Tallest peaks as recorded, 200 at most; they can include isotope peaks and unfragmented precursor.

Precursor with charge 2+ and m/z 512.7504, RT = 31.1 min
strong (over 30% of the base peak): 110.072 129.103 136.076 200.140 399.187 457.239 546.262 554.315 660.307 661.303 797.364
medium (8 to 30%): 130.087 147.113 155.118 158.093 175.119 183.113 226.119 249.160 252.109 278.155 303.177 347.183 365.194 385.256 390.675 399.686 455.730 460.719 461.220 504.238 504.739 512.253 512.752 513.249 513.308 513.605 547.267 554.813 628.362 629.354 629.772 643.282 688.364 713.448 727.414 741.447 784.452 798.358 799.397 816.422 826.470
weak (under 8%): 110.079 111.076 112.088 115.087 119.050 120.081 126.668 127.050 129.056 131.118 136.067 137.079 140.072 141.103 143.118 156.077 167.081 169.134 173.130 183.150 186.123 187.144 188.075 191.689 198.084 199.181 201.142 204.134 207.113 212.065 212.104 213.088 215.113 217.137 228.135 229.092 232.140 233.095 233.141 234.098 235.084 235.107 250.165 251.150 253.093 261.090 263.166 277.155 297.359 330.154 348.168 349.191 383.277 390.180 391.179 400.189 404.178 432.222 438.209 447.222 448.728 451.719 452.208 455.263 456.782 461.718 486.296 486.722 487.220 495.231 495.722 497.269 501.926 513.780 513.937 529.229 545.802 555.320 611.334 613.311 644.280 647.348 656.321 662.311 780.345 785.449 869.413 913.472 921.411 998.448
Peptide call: NLHNNEAGR
Confidence: secure
PTMs: none
Formula: C40H65N17O15
Calculated monoisotopic mass: 1023.4846 Da
Error: +1.6 ppm
Explained intensity: 47%
Order not shown by the fragments: none
Ions assigned: 399.187 y7(2+), 660.307 y6, 110.072 imm(H), 797.364 y7, 200.140 a2, 546.262 y5, 512.752 parent(2+), 399.686 y7(2+)+i, 175.119 y1, 303.177 y3, 504.238 parent-17(2+), 643.282 y6-17, 347.183 b3-18, 365.194 b3, 455.730 y8(2+), 547.267 y5+i, 158.093 y1-17, 390.675 y7-17(2+), 252.109 internal-HN, 504.739 parent-17(2+)+i, 513.249 parent(2+)+i, 400.189 y7(2+)+2i, 432.222 y4, 780.345 y7-17, 251.150 internal-LH, 390.180 y7-18(2+), 644.280 y6-17+i, 391.179 y7-17(2+)+i, 232.140 y2, 447.222 y8-17(2+), 201.142 a2+i, 229.092 internal-NN, 348.168 b3-17, 215.113 y2-17, 228.135 b2, 112.088 imm(R-17), 111.076 imm(H)+i

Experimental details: The sample is from Homo sapiens. How were the ions fragmented? By HCD.